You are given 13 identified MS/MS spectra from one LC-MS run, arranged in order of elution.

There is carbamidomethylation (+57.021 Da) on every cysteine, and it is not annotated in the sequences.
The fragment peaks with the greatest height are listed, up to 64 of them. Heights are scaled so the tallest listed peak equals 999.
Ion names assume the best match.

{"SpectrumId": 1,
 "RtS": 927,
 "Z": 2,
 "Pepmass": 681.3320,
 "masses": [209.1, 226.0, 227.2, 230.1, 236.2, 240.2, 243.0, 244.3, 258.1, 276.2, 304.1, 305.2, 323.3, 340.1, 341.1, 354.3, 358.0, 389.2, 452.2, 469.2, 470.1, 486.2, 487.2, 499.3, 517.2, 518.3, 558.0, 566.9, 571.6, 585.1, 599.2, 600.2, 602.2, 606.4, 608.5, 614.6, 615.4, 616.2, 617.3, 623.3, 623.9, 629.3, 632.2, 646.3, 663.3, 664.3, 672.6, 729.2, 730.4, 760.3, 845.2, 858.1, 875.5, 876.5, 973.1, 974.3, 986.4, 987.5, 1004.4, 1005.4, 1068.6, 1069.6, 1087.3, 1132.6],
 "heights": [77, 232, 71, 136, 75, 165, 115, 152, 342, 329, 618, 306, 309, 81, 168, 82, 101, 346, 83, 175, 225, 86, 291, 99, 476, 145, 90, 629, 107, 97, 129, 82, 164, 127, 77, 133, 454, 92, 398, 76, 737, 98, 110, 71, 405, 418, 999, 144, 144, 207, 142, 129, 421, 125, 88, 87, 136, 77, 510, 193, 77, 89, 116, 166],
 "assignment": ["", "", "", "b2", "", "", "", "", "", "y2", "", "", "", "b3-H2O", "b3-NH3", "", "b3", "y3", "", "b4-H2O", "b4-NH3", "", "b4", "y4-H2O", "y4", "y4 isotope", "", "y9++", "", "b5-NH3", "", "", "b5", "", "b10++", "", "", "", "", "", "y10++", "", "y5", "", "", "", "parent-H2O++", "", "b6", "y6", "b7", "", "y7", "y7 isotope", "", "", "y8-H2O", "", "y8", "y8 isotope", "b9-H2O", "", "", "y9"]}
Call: DNKEDQDKLEK, probability 99%
Chemical formula: C55H92N16O24
Error: +1.8 ppm
Matched intensity: 55%
Bond coverage: 10 of 10
Neutral mass: 1360.649 Da
Order taken from the database: none

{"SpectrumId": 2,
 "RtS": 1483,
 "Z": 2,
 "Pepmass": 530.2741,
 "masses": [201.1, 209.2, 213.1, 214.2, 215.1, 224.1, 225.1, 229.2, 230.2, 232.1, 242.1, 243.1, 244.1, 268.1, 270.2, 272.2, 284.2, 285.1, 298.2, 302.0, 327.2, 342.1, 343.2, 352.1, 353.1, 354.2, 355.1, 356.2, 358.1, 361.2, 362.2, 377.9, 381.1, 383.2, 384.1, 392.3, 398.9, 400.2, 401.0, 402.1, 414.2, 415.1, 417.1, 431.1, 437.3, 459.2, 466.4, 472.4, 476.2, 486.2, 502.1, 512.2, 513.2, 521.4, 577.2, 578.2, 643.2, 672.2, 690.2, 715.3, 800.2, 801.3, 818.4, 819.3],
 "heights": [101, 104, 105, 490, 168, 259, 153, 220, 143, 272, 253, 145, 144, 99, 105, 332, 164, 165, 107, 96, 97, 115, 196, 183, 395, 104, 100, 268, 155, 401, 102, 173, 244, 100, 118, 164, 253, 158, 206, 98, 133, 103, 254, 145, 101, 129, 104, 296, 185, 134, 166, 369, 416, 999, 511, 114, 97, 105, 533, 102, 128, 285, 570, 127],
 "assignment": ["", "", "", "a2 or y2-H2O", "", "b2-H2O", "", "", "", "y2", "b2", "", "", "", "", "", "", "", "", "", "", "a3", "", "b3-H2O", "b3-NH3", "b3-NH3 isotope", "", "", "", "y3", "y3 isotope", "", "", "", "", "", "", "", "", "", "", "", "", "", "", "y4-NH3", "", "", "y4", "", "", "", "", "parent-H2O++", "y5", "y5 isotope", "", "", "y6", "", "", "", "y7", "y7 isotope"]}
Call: QIQLTDEGR, probability 99%
Chemical formula: C43H74N14O17
Error: -1.9 ppm
Matched intensity: 43%
Bond coverage: 6 of 8
Neutral mass: 1058.534 Da
Order taken from the database: Q1-I2, G8-R9

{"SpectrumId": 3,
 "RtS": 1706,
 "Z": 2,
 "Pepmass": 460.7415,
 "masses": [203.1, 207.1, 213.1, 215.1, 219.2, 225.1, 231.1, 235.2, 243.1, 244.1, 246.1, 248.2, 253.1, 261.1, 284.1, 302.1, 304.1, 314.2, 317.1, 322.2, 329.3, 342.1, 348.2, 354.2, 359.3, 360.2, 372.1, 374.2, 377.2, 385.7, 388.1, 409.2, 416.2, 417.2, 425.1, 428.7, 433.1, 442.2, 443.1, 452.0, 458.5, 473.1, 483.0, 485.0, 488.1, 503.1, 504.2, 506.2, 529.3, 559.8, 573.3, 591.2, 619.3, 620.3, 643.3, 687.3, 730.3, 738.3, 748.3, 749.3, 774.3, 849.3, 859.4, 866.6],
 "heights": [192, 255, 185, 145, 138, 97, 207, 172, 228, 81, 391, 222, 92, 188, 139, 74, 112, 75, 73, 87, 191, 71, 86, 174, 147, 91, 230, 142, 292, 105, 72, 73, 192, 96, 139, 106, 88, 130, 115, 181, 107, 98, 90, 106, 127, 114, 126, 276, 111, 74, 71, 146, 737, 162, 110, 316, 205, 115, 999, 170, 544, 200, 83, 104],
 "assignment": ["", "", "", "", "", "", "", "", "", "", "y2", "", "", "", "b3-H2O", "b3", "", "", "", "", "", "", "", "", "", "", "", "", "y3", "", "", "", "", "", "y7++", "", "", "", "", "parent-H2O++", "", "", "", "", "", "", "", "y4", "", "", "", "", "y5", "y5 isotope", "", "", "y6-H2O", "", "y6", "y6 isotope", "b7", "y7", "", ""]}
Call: ATELEMVK, probability 99%
Chemical formula: C39H69N9O14S
Error: -0.0 ppm
Matched intensity: 41%
Bond coverage: 7 of 7
Neutral mass: 919.468 Da
Order taken from the database: none

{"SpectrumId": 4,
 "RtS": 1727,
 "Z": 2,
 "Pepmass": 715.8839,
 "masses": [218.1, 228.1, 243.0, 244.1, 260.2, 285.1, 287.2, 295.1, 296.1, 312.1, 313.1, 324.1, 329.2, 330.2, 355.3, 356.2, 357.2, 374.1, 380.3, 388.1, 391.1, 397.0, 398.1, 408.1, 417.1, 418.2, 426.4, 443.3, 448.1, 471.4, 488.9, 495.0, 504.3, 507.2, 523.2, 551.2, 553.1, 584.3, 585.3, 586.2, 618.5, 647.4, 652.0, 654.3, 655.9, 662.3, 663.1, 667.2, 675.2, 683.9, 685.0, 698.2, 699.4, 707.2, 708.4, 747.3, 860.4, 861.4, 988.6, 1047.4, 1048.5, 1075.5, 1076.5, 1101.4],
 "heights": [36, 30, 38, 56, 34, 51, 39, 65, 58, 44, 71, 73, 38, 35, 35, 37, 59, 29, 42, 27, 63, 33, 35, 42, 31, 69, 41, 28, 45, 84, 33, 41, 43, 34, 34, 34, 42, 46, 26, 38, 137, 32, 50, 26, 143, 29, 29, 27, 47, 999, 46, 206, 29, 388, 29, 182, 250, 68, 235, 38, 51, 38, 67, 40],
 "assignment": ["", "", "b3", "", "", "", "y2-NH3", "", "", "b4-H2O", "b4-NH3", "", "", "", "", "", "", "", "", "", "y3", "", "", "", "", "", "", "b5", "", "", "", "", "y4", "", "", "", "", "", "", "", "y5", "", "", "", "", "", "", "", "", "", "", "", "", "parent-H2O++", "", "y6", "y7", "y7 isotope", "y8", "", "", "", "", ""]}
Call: QGGSLKLENLSER, probability 99%
Chemical formula: C59H103N19O22
Error: +0.5 ppm
Matched intensity: 32%
Bond coverage: 7 of 12
Neutral mass: 1429.753 Da
Order taken from the database: Q1-G3, S4-L5, S11-R13

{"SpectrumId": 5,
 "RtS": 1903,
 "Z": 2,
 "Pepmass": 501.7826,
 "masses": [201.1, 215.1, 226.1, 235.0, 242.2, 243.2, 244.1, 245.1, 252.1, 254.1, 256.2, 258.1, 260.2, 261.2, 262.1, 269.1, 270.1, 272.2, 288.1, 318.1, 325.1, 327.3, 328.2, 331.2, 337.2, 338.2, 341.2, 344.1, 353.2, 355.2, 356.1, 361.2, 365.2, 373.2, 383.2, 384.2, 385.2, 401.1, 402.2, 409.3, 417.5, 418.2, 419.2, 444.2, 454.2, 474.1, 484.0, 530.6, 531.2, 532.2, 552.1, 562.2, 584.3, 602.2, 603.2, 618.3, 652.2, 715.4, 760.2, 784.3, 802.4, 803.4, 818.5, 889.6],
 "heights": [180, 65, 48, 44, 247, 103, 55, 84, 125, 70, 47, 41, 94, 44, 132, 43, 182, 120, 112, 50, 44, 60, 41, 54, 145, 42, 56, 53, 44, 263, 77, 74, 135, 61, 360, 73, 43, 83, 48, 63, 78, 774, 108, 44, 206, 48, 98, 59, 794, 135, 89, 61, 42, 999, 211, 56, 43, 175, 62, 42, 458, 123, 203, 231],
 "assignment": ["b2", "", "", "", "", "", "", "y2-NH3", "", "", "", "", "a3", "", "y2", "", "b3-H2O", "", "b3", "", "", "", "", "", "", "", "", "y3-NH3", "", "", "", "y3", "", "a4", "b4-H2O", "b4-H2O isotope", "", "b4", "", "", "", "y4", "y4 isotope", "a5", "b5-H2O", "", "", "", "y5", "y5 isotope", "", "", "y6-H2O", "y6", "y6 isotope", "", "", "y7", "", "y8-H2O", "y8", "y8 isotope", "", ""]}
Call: EASLALGVSR, probability 99%
Chemical formula: C42H75N13O15
Error: +0.1 ppm
Matched intensity: 63%
Bond coverage: 7 of 9
Neutral mass: 1001.551 Da
Order taken from the database: E1-A2, S9-R10

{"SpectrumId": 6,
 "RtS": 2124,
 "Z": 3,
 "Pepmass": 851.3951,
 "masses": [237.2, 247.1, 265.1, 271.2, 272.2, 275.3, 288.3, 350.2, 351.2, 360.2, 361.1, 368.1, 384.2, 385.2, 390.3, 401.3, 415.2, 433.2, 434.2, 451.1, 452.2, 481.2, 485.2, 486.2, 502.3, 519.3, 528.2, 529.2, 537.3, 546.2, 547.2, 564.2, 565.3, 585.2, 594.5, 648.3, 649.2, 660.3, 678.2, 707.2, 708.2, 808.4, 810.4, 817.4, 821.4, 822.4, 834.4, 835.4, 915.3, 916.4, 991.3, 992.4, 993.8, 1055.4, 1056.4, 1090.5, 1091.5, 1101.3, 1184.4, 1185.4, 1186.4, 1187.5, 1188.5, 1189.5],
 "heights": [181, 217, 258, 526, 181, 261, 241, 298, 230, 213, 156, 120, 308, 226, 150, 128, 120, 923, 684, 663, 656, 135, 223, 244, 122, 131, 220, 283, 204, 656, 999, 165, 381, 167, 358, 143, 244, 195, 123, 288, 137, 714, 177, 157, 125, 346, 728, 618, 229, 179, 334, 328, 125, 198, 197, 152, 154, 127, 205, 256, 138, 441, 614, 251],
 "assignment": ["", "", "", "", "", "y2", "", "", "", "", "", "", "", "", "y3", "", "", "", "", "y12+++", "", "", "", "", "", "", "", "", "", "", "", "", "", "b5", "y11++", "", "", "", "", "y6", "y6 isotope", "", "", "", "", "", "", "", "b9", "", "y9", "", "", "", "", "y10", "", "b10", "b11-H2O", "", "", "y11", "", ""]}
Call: LNGYHGDSAWTYPVGNISDDDKK, probability 90%
Chemical formula: C112H162N30O39
Error: +0.8 ppm
Matched intensity: 19%
Bond coverage: 10 of 22
Neutral mass: 2551.163 Da
Order taken from the database: L1-H5, G6-A9, G15-I17, S18-D20

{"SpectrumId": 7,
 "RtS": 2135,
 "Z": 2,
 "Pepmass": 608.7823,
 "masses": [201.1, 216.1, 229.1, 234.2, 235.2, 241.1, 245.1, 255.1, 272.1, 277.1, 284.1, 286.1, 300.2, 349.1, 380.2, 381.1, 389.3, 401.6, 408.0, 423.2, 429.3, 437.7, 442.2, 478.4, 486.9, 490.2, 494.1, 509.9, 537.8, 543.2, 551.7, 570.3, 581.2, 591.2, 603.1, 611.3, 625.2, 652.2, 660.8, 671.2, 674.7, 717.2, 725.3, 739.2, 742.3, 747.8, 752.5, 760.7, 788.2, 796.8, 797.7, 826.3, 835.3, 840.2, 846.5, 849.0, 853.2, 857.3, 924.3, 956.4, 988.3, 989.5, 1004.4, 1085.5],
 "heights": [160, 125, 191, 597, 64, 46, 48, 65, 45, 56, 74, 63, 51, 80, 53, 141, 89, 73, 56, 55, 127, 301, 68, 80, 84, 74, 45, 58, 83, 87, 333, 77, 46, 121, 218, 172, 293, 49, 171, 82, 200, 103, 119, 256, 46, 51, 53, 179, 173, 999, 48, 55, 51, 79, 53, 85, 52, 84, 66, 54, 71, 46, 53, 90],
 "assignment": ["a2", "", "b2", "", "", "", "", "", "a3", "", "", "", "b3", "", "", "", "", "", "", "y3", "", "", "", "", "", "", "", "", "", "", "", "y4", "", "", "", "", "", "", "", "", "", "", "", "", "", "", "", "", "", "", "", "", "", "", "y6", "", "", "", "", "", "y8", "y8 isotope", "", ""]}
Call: VEAAFEM(+15.99)FEK, probability 90%
Chemical formula: C55H81N11O18S
Error: +1.5 ppm
Matched intensity: 10%
Bond coverage: 5 of 9
Neutral mass: 1215.550 Da
Order taken from the database: V1-E2, F5-E6, F8-K10

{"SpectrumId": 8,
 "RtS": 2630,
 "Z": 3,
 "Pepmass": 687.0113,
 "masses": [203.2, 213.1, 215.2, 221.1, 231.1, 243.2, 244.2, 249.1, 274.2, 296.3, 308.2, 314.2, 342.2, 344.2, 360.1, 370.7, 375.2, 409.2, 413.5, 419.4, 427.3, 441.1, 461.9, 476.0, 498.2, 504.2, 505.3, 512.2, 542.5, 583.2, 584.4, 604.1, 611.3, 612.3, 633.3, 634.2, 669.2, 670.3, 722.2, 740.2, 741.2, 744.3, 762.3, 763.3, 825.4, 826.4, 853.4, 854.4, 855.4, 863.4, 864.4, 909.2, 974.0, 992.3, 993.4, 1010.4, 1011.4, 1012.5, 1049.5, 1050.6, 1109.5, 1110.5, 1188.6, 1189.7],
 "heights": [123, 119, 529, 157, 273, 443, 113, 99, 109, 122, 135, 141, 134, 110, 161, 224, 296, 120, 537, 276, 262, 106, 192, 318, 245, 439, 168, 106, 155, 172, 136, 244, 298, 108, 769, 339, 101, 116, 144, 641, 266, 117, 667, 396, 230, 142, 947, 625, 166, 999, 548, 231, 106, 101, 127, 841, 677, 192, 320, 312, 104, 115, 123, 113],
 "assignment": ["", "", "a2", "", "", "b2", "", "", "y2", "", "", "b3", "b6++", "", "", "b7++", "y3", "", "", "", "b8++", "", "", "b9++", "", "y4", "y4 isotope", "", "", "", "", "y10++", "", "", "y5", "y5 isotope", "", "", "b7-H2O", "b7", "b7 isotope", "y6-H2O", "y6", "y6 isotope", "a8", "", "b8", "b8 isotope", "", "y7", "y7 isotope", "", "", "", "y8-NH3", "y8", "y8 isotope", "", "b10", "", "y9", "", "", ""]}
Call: LEAMTHGIPVFTEEETVR, probability 99%
Chemical formula: C90H143N23O30S
Error: +1.4 ppm
Matched intensity: 68%
Bond coverage: 13 of 17
Neutral mass: 2058.012 Da
Order taken from the database: L1-E2, M4-H6, V17-R18

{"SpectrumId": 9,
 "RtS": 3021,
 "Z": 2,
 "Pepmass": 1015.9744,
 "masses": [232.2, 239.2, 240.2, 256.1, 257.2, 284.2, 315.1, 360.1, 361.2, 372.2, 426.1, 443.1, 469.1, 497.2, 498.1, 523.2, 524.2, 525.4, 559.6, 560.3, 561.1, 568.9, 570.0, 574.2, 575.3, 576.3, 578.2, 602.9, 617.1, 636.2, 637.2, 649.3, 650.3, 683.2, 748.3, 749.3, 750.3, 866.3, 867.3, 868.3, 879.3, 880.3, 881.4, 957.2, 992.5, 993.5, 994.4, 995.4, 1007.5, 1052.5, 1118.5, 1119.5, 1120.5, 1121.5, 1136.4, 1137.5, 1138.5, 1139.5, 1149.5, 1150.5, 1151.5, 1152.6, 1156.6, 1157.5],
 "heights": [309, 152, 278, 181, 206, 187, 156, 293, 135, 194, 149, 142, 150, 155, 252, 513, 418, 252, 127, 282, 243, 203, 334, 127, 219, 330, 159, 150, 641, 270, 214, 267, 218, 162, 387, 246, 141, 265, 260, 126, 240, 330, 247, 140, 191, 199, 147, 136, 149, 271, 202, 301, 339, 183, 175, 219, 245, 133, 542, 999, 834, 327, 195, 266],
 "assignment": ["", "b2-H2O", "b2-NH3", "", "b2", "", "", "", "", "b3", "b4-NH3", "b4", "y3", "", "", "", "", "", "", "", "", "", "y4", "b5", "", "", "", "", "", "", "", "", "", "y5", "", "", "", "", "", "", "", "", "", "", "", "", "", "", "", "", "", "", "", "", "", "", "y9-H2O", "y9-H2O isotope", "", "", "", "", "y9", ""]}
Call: KQDAMSVDAECILTYMR, probability 90%
Chemical formula: C84H139N23O29S3
Error: +3.5 ppm
Matched intensity: 15%
Bond coverage: 8 of 16
Neutral mass: 2029.934 Da
Order taken from the database: K1-Q2, S6-D8, A9-I12, Y15-R17

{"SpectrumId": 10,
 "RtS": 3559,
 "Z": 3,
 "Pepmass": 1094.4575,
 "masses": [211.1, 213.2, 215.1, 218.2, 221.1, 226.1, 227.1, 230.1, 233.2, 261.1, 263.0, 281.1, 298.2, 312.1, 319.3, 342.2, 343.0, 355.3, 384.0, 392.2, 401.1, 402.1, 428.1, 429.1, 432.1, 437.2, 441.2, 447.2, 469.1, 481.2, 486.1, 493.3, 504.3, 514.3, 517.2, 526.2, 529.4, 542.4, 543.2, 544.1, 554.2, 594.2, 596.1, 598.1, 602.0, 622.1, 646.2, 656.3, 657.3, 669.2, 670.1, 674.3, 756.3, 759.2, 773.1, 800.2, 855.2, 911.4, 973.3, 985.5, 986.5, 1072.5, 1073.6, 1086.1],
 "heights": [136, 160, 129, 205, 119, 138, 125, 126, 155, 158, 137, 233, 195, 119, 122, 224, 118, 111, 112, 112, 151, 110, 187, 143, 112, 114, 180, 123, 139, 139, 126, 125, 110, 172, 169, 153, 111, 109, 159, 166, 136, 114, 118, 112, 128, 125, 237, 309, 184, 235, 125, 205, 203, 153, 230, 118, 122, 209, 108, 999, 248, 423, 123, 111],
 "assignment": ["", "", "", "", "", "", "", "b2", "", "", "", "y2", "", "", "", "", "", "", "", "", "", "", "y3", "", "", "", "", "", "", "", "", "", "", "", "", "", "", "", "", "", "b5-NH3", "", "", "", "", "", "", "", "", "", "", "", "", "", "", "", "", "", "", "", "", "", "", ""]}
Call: NDPDEVITYEHAEEPQMFDQSGFSSFDF, probability 90%
Chemical formula: C145H197N33O53S
Error: +1.6 ppm
Matched intensity: 6%
Bond coverage: 3 of 27
Neutral mass: 3280.351 Da
Order taken from the database: N1-D2, P3-S25, D27-F28

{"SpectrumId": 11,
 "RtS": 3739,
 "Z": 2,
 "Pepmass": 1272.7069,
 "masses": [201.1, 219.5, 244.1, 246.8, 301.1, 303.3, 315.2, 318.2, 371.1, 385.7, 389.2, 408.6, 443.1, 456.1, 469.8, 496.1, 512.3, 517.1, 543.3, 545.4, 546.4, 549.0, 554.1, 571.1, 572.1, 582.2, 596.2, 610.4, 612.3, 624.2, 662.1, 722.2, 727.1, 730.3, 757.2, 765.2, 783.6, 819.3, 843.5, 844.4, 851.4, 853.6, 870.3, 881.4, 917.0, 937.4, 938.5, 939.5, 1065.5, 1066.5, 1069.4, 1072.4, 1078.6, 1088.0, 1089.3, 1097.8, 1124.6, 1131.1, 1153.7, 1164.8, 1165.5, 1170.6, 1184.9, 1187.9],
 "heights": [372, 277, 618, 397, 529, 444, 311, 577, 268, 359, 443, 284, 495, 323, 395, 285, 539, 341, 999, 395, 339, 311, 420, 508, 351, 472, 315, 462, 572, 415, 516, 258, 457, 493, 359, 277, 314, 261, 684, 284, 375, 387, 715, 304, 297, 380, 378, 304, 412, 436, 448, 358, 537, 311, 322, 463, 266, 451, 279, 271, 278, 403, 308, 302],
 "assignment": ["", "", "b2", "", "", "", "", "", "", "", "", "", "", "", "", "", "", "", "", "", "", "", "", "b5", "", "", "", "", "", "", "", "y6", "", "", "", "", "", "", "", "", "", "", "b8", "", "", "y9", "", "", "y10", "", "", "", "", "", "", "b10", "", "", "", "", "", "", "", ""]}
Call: KDTLLSVLNLSPVVQGGTIAESFR, probability 90%
Chemical formula: C113H190N30O36
Error: +1.3 ppm
Matched intensity: 13%
Bond coverage: 7 of 23
Neutral mass: 2543.399 Da
Order taken from the database: K1-D2, T3-L5, S6-L8, N9-L10, S11-V14, G16-T18, I19-R24

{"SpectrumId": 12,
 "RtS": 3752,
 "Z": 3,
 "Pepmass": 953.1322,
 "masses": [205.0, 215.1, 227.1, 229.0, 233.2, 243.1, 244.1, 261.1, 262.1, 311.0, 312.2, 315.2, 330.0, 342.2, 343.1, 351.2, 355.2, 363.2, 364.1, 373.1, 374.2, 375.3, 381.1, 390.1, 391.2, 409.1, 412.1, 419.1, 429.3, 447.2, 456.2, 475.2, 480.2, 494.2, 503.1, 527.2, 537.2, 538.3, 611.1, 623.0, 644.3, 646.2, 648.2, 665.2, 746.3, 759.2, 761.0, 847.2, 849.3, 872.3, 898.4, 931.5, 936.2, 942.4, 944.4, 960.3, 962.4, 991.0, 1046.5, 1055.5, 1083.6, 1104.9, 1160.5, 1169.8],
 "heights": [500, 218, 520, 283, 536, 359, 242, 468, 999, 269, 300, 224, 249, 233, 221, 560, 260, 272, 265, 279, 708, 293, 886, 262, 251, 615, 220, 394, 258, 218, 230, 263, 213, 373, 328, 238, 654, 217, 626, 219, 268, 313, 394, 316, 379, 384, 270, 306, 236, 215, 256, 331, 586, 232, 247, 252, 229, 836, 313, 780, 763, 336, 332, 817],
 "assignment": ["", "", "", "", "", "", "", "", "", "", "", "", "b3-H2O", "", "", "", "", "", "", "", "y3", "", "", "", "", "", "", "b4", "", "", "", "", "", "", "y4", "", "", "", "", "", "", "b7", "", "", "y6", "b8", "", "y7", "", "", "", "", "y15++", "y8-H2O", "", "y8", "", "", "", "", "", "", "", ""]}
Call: AM(+15.99)EAVGAIVENPEFYPYLTGWENLK, probability 90%
Chemical formula: C132H193N29O40S
Error: +2.4 ppm
Matched intensity: 17%
Bond coverage: 9 of 24
Neutral mass: 2856.375 Da
Order taken from the database: A1-A4, V5-A7, V9-E10, N11-Y17, G20-W21, N23-K25

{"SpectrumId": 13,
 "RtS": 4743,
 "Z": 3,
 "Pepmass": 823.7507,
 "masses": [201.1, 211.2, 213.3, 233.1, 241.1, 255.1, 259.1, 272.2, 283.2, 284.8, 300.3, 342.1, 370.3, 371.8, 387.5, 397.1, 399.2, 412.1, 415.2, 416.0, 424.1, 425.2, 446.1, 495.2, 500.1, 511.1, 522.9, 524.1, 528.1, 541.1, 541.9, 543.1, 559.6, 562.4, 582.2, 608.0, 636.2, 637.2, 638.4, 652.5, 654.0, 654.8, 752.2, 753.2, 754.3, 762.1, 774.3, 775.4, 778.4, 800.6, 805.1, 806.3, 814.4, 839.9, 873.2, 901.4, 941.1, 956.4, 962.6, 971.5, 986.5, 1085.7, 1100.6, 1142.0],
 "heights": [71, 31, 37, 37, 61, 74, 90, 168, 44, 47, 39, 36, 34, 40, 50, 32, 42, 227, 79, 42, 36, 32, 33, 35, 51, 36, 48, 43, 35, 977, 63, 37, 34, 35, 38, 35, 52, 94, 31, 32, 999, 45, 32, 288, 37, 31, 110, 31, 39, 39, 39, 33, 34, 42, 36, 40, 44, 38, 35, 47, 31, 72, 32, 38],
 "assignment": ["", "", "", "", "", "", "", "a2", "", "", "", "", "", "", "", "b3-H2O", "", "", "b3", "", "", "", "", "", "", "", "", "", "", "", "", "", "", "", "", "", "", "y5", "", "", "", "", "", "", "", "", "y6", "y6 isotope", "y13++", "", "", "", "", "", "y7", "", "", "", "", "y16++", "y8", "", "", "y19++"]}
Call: WIDIQEELELDVLVHGEFER, probability 90%
Chemical formula: C112H169N27O36
Error: +3.2 ppm
Matched intensity: 13%
Bond coverage: 8 of 19
Neutral mass: 2468.230 Da
Order taken from the database: I2-D3, Q5-E7, L8-V12, G16-R20

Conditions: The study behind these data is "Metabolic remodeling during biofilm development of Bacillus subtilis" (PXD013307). This sample is of Bacillus subtilis subsp. subtilis NCIB 3610 = ATCC 6051 = DSM 10 origin. Sample details: strain: NCIB 3610; material: pellicle biofilm cells; time: 28 h. The proteins were cleaved with trypsin. Ion dissociation was performed by HCD. Low-resolution MS/MS; allow 0.5 m/z on fragment masses.